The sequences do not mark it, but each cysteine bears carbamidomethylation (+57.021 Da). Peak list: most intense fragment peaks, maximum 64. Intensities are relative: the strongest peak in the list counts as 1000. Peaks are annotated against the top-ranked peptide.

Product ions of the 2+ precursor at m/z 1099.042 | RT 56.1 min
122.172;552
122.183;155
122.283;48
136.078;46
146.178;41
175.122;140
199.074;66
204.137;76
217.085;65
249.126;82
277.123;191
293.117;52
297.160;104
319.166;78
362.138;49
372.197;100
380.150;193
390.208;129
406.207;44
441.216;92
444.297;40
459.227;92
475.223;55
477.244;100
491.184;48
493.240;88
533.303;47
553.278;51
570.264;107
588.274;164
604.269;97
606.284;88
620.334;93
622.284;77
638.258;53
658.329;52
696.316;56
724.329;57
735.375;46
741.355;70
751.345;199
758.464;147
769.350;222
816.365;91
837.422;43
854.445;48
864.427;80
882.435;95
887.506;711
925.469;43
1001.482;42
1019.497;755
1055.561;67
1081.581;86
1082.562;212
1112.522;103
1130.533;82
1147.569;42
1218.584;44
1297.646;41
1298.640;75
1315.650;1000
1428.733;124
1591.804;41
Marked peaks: 204.14 [y2] | 319.17 [y3] | 533.30 [y5] | 620.33 [y6] | 1019.50 [y10] | 1315.65 [y13] | 658.33 [y13²⁺] | 1428.73 [y14] | 1591.80 [y15] | 277.12 [b2] | 390.21 [b3] | 477.24 [b4] | 606.28 [b5] | 769.35 [b6] | 882.44 [b7] | 1001.48 [y10-H2O] | 1130.53 [y11-NH3] | 1297.65 [y13-H2O] | 372.20 [b3-H2O] | 459.23 [b4-H2O] | 588.27 [b5-H2O] | 751.35 [b6-H2O] | 864.43 [b7-H2O] | 249.13 [a2] | 741.36 [a6] | 854.45 [a7] | 199.07 [internal SE-H2O] | 217.09 [internal SE] | 293.12 [internal EY] | 297.16 [internal PAQ] | 362.14 [internal SEY-H2O] | 380.15 [internal SEY] | 493.24 [internal LSEY] | 136.08 [imm Y]
Proposed peptide: EFLSEYLPAQPGNMSTLDGK
ID confidence: very high, 99%
Elemental formula: C97H149N23O33S | Backbone bonds with an ion: 11 of 19 | Protein match: tRNA-specific 2-thiouridylase MnmA (mnmA, A0A1D2KJ03) | Observed mass: 2196.069 Da | Order not fixed by the main ion series: E1-F2, P8-Q10, P11-M14, T16-L17, G19-K20

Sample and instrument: The peptides result from digestion with trypsin. Fragmentation by HCD; spectra measured on Q Exactive HF-X.